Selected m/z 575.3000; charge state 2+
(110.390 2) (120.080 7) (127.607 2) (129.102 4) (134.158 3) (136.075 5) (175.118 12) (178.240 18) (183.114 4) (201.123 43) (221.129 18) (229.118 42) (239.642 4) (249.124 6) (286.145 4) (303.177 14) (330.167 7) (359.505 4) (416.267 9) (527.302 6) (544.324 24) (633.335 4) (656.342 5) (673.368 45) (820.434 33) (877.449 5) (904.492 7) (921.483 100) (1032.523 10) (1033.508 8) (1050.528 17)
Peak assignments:
  921.483 y7
  673.368 y5
  201.123 a2
  229.118 b2
  820.434 y6
  544.324 y4
  221.129 internal-TF-CO
  1050.528 y8
  303.177 y2
  175.118 y1
  1032.523 y8-H2O
  416.267 y3
  1033.508 y8-NH3
  330.167 b3
  120.080 immonium F
  249.124 internal-TF
  527.302 y4-NH3
  656.342 y5-NH3
Best hit: VETFEQLQR
Assignment confidence: 99%
Elemental formula: C50H80N14O17 | Precursor mass error: +2.5 ppm | Intensity explained: 86% | Protein match: Large ribosomal subunit protein uL13c (rpl13, M9PQP6) | Protein positions: 86-94 | Stretches of unproven order: none

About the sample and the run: Taxon: Pyropia haitanensis. Sample details: material: thalli; treatment: hydrated (control). Peptides were produced with trypsin as the protease. The fragmentation method was HCD, and the measurements were made on Orbitrap Fusion Lumos.